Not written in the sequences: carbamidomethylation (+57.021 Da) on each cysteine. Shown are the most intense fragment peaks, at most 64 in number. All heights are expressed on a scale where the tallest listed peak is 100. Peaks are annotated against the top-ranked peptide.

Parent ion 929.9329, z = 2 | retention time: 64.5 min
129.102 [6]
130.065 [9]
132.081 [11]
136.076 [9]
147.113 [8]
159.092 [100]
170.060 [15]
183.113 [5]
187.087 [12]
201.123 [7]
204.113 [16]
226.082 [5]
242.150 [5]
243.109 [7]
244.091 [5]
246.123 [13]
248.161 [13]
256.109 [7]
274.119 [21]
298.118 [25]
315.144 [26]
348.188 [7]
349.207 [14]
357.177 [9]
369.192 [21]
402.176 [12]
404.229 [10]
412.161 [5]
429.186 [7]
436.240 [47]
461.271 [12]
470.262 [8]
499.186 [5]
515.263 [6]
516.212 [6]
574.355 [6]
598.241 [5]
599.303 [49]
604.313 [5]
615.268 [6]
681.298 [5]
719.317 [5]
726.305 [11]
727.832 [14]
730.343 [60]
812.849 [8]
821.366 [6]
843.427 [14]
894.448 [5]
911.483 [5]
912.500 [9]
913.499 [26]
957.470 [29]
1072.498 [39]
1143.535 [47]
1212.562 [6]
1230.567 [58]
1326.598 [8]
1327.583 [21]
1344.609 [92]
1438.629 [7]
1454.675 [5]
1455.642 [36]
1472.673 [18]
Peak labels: {"129.102": "y1-H2O", "136.076": "Imm-Y", "147.113": "y1", "159.092": "Imm-W", "183.113": "b2-H2O", "201.123": "b2", "243.109": "int(QN)", "246.123": "int(SW-CO)", "248.161": "y2", "256.109": "int(SW-H2O)", "274.119": "int(SW)", "315.144": "int(WQ)", "349.207": "y3", "369.192": "b3-H2O", "402.176": "int(SWQ)", "429.186": "int(WQN)", "436.240": "y4", "515.263": "b4", "599.303": "y5", "727.832": "y13-H2O²⁺", "730.343": "y6", "821.366": "y14-NH3²⁺", "843.427": "y7", "957.470": "y8", "1072.498": "y9", "1143.535": "y10", "1212.562": "y11-H2O", "1230.567": "y11", "1326.598": "y12-H2O", "1327.583": "y12-NH3", "1344.609": "y12", "1455.642": "y13-NH3", "1472.673": "y13"}
ID: ISWQNSADNIMYSTTK, 0.99
Modifications: none
Monoisotopic mass: 1857.8567 Da
Error: -2.9 ppm
Intensity explained: 75%
Cleavages seen: 14 of 15
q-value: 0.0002
Protein match: Putative TonB dependent receptor (PBR_1295, D8DTP4)
Residues: 633-648
Precursor neutral mass: 1857.851 Da

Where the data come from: This sample is of Segatella baroniae B14 origin. Recorded for this sample: strain: B14; material: cells; medium: M2-B. Enzyme used for proteolysis: trypsin. Fragmentation by HCD; spectra measured on Q Exactive HF.